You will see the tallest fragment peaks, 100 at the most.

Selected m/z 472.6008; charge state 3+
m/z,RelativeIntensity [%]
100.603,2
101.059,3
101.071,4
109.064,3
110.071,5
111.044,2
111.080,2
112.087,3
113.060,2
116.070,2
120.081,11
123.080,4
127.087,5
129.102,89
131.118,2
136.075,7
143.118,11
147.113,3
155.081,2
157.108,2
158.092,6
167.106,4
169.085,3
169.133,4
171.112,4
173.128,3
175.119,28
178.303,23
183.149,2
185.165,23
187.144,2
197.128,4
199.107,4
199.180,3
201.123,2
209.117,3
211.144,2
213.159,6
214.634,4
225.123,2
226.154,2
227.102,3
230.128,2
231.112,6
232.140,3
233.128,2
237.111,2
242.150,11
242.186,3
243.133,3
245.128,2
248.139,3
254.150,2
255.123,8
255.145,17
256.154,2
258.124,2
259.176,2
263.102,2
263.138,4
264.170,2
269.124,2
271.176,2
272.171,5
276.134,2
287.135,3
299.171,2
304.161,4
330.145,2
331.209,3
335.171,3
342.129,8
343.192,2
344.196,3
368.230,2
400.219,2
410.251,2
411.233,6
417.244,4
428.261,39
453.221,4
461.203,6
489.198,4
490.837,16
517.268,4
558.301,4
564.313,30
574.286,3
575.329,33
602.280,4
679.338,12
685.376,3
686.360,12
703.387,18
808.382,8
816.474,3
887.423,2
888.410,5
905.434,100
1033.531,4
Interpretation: VLGLKPEDFLER (very high)
Modifications: none
Monoisotopic mass: 1414.7820 Da
Bond coverage: 9 of 11
Organism: Scylla paramamosain
Residues whose order the peaks leave open: V1-L2, G3-L4
Peak labels:
- 905.434: y7
- 564.313: y4
- 175.119: y1
- 185.165: a2
- 679.338: y5
- 120.081: imm. F
- 808.382: y6
- 342.129: int(PED)
- 213.159: b2
- 158.092: y1-NH3
- 888.410: y7-NH3
- 1033.531: y8
- 517.268: y8++
- 453.221: y7++
- 602.280: int(PEDFL)
- 489.198: int(PEDF)
- 417.244: y3
- 304.161: y2
- 287.135: y2-NH3
- 242.186: a3
- 112.087: imm. R-NH3
- 157.108: y1-H2O
- 400.219: y3-NH3
- 887.423: y7-H2O

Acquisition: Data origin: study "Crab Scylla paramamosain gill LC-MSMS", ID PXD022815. The sample analysed here came from Scylla paramamosain. The peptides result from digestion with trypsin. Data were collected with HCD fragmentation on Orbitrap Fusion Lumos.